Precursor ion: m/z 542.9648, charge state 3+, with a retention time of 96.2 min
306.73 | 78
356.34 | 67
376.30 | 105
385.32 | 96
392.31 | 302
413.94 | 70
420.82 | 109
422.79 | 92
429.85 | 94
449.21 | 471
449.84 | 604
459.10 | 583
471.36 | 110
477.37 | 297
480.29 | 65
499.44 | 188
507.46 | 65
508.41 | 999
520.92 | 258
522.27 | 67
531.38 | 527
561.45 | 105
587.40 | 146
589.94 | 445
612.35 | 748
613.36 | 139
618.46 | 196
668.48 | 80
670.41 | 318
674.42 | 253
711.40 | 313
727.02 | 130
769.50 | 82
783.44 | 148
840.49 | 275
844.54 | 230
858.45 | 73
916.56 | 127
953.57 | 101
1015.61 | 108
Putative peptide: (tmt)-YNYIGLSQGNLR (near certain, 99%)
Modifications: a TMT 6/10/11-plex tag on the N-terminus; Theoretical neutral mass: 1625.8728 Da; Error: -0.2 ppm; Bond coverage: 6 of 11; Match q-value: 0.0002; Organism: Homo sapiens; Precursor neutral mass: 1625.873 Da
Peaks accounted for: 587.40 is y5, 674.42 is y6, 844.54 is y8, 422.79 is y8^2, 507.46 is b2, 783.44 is b4, 392.31 is b4^2, 840.49 is b5, 420.82 is b5^2, 953.57 is b6, 477.37 is b6^2, 520.92 is b7^2, 727.02 is b11^2, 769.50 is y7-18, 413.94 is y8-18^2, 385.32 is y3-17 or y7-18^2, 670.41 is b3 or b10^2

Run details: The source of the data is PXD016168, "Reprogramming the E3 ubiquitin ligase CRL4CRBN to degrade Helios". Species: Homo sapiens. Experimental condition: run type: fraction series; strain: Jurkat; material: cells; health: T-cell acute lymphoblastic leukemia cell line; time: 4 hours; tmt channels: vehicle (DMSO) x3, ALV1 1 µM, ALV2 1 µM; fraction: 22. The protein sample was treated with trypsin for digestion. Recorded with CID fragmentation (instrument: Orbitrap Fusion Lumos). Low-resolution MS/MS; allow 0.5 m/z on fragment masses.